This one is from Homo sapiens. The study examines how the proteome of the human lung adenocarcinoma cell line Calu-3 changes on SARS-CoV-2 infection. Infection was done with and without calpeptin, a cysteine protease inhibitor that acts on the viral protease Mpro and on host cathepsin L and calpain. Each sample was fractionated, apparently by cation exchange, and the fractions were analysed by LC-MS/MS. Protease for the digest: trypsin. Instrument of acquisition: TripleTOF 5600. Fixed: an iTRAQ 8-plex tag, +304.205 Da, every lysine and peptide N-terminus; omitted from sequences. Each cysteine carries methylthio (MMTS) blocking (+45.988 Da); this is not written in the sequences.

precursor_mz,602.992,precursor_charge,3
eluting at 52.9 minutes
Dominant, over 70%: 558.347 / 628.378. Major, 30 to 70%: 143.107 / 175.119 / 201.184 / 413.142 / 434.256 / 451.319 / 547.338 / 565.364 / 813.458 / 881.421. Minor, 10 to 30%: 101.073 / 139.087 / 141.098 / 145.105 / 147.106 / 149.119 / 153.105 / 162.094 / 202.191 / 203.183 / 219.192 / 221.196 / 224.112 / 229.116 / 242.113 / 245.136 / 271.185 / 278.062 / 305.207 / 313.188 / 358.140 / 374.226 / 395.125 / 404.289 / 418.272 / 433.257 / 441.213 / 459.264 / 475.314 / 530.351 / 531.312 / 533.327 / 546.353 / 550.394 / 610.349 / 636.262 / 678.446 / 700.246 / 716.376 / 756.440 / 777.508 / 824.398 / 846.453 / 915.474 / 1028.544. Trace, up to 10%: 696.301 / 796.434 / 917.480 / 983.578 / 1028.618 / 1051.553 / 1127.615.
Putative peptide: ELCQGLGQPGSVLR
Confidence: confident
PTMs: only the fixed ones | Monoisotopic mass: 1805.9435 Da | Bond coverage: 8 of 13 | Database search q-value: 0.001 | Taxon: Homo sapiens | Neutral mass: 1805.954 Da | Residues whose order the peaks leave open: C3-Q4, P9-L13
Explained peaks:
175.119 y(1)
242.113 int. PGS
434.256 b(1)
547.338 b(2)
628.378 y(6)
756.440 y(7)
796.434 y(8)-NH3
813.458 y(8)
824.398 b(4)
881.421 b(5)
983.578 y(10)